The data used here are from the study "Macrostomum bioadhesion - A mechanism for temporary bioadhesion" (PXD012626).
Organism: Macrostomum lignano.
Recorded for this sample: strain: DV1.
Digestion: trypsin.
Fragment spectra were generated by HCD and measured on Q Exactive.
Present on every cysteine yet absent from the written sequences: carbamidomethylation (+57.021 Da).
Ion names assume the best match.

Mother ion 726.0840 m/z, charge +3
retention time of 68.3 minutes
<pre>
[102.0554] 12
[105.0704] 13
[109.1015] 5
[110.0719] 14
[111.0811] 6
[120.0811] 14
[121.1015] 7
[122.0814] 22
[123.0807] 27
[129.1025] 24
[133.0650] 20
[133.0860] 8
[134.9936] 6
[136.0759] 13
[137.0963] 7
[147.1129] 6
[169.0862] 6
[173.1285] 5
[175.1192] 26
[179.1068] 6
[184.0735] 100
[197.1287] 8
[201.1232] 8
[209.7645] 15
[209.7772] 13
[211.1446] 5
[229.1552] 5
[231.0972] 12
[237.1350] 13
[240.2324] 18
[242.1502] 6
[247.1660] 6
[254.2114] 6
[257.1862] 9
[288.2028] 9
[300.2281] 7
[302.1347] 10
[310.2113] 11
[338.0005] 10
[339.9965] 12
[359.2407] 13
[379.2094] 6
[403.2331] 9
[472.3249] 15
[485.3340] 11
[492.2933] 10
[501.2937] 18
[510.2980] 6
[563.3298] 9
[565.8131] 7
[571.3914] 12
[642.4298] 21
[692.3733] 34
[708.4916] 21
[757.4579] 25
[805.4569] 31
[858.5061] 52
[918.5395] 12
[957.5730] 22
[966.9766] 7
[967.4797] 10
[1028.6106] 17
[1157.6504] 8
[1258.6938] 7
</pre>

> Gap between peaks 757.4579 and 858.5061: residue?
Taking the difference yields 101.0482, in agreement with threonine (T), residue mass 101.0477.

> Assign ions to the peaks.
y1	175.1192
y2	288.2028
y3	359.2407
y4	472.3249
y5	571.3914
y6	642.4298
y7	757.4579
y8	858.5061
y9	957.5730
y10	1028.6106
y11	1157.6504
y12	1258.6938
b2	237.1350
b4	379.2094
b5	492.2933
b6	563.3298
b7	692.3733
b8	805.4569
b8^2+	403.2331
b9	918.5395
b10^2+	510.2980
b10-H2O^2+	501.2937
b11-H2O^2+	565.8131
int. VT-CO	173.1285
int. VT	201.1232
int. TE	231.0972
int. TEA	302.1347
immonium E	102.0554
immonium H	110.0719

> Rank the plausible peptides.
VHAALAELLTEAVTDAVLAIR, probability 99%

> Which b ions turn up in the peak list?
b2, b4, b5, b6, b7, b8, b9 and b10.

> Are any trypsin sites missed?
None.